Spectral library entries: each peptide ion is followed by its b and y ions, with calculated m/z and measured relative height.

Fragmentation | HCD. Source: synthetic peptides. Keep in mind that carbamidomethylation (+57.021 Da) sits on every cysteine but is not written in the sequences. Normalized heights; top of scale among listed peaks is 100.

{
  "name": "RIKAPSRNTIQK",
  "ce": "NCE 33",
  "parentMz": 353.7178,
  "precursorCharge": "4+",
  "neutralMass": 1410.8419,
  "data": [[398.287,100,"b3"],[235.166,79,"b4++"],[472.270,61,"y8++"],[270.192,57,"b2"],[423.743,36,"y7++"],[147.113,35,"y1"],[315.182,21,"y8+++"],[512.804,19,"b9++"],[275.171,13,"y2"],[469.325,13,"b4"],[846.479,11,"y7"],[462.280,9,"b8++"],[507.788,9,"y9++"],[342.205,7,"b9+++"],[569.346,4,"b10++"],[380.227,3,"y6++"],[388.255,3,"y3"],[943.532,3,"y8"],[194.631,2,"y3++"]]
}

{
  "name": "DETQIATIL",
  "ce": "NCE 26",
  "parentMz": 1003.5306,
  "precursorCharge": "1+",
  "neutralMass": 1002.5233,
  "data": [[587.267,100,"b5"],[474.183,74,"b4"],[759.352,52,"b7"],[658.304,47,"b6"],[872.436,22,"b8"],[245.077,16,"b2"],[346.124,13,"b3"],[245.186,2,"y2"],[658.413,2,"y6"],[346.234,1,"y3"]]
}

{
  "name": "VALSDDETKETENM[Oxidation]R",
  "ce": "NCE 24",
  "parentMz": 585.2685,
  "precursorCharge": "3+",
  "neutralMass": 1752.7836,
  "data": [[792.346,100,"y13++"],[735.804,50,"y12++"],[827.865,42,"y14++"],[171.113,25,"b2"],[692.288,11,"y11++"],[634.775,4,"y10++"],[284.197,3,"b3"],[512.740,2,"y8++"],[795.330,2,"y6"],[577.261,1,"y9++"],[666.288,1,"y5"]]
}